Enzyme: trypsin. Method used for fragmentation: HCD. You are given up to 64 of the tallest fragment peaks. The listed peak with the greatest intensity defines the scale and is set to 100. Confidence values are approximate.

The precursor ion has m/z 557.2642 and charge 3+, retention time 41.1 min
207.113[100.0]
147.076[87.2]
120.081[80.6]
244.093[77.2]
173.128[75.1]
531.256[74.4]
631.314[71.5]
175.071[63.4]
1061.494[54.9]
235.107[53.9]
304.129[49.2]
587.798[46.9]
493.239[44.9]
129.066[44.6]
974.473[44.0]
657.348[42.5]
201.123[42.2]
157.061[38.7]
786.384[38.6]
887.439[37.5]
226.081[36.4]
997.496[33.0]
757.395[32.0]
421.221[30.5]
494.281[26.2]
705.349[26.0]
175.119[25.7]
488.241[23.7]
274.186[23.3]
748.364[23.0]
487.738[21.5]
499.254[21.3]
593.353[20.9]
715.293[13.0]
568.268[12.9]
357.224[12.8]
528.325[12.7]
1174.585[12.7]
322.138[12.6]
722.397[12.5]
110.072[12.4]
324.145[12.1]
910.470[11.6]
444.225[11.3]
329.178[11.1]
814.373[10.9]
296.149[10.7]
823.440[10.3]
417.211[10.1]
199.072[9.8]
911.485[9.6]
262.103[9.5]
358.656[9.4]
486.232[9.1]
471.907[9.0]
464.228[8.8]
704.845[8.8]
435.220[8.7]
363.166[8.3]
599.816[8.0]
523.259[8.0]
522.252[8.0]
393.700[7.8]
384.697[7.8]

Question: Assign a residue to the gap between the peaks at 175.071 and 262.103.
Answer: The spacing of 87.032 matches serine (S), whose residue mass is 87.032.

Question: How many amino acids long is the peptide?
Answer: 15 residues in total.

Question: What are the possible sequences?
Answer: SSSFSLSSTEVHM[+15.9949]VR
Est. probability: 0.99

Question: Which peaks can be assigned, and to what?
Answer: 207.113 (int(SF-CO)), 147.076 (a2+), 120.081 (immonium F), 244.093 (b3-H2O+), 173.128 (int(SL-CO)), 531.256 (y9++), 631.314 (y11++), 175.071 (b2+), 1061.494 (y9+), 235.107 (int(SF)), 304.129 (int(SSF-H2O)), 587.798 (y10++), 974.473 (y8+), 657.348 (y5+), 201.123 (int(SL)), 157.061 (b2-H2O+), 786.384 (y6+), 887.439 (y7+), 421.221 (y3+), 494.281 (y4-CH4SO+), 175.119 (y1+), 488.241 (y8++ M+1), 274.186 (y2+), 748.364 (y13++), 487.738 (y8++), 499.254 (y9-CH4SO++), 593.353 (y5-CH4SO+), 357.224 (y3-CH4SO+), 1174.585 (y10+), 322.138 (int(SSF)), 722.397 (y6-CH4SO+), 110.072 (immonium H), 910.470 (y8-CH4SO+), 444.225 (y7++), 329.178 (y5++), 823.440 (y7-CH4SO+), 262.103 (b3+), 704.845 (y12++), 435.220 (y7-H2O++), 522.252 (y9-H2O++), 393.700 (y6++), 384.697 (y6-H2O++)

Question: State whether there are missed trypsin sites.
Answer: Zero.

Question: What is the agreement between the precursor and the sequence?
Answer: The calculated m/z equals 557.2665; accordingly, the error equals -4.2 ppm.

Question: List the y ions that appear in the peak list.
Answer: y1, y2, y3, y5, y6, y7, y8, y9, y10, y11, y12 and y13.

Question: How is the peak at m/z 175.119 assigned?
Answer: m/z 175.119 is assigned as y1+, that is, the last residue (R), charge 1+.